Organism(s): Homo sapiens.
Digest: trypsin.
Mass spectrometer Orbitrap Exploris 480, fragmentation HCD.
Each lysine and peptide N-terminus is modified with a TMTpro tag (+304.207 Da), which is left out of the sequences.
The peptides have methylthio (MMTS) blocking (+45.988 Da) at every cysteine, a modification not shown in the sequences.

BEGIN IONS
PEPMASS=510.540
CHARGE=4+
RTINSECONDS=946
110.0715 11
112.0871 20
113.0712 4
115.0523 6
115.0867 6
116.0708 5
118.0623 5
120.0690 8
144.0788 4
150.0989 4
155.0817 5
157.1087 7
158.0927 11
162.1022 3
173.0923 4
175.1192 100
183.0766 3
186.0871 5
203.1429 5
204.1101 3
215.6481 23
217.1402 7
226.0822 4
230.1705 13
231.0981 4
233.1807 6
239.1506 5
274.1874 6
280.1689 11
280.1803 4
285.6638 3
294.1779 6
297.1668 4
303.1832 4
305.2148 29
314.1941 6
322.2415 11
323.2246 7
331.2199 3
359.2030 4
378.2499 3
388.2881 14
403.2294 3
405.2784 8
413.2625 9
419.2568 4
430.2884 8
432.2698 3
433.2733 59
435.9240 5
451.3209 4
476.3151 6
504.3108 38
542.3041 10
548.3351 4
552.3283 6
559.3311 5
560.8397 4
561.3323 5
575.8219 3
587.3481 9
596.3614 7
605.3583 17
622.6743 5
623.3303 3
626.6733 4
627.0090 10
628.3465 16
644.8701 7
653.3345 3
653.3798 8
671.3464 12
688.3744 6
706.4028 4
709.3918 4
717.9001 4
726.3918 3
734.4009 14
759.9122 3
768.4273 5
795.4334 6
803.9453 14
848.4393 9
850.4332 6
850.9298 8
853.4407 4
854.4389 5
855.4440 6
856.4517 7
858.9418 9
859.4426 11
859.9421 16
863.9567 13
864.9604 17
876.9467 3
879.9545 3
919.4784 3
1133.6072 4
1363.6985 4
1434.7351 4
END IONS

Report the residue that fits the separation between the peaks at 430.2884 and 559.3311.
The difference is 129.0427, which corresponds to glutamate (E), residue mass 129.0426.

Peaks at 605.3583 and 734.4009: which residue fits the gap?
The gap is 129.0426, which matches glutamate (E), residue mass 129.0426.

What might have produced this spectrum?
QATENAKEEVRR - very strong

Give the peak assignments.
175.1192	y1+
331.2199	y2+
430.2884	y3+
215.6481	y3++
559.3311	y4+
280.1689	y4++
688.3744	y5+
560.8397	y6++
596.3614	y7++
653.3798	y8++
435.9240	y8+++
717.9001	y9++
768.4273	y10++
803.9453	y11++
433.2733	b1+
504.3108	b2+
605.3583	b3+
734.4009	b4+
848.4393	b5+
919.4784	b6+
157.1087	y1-H2O+
158.0927	y1-NH3+
314.1941	y2-NH3+
413.2625	y3-NH3+
542.3041	y4-NH3+
671.3464	y5-NH3+
552.3283	y6-NH3++
644.8701	y8-NH3++
709.3918	y9-NH3++
759.9122	y10-NH3++
795.4334	y11-NH3++
587.3481	b3-H2O+
405.2784	a1+
476.3151	a2+
706.4028	a4+
155.0817	int(AT-H2O)
173.0923	int(AT)
186.0871	int(NA)
231.0981	int(TE)
112.0871	imm R-NH3
305.2148	tag ion